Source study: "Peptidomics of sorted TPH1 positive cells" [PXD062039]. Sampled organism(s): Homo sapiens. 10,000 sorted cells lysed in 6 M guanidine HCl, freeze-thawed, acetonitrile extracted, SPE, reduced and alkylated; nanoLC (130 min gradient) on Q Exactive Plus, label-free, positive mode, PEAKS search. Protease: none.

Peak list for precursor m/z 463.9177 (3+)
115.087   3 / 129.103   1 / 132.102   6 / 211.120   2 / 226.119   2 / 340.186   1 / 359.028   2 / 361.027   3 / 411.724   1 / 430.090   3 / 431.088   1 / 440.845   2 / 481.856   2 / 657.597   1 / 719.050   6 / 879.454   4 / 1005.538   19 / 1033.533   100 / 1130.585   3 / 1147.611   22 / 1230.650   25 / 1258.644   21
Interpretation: ARAYGFRGPGPQL
Assignment confidence: 90%
Elemental formula: C63H96N20O16; Calculated mass: 1388.7313 Da; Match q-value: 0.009; Stretches of unproven order: A1-R7, P9-G10
Identified fragments:
- y1+, 132.102
- b2-NH3+, 211.120
- internal-PQ, 226.119
- y3-NH3+, 340.186
- b7++, 411.724
- b8+, 879.454
- a10+, 1005.538
- b10+, 1033.533
- b11+, 1130.585
- a12+, 1230.650
- b12+, 1258.644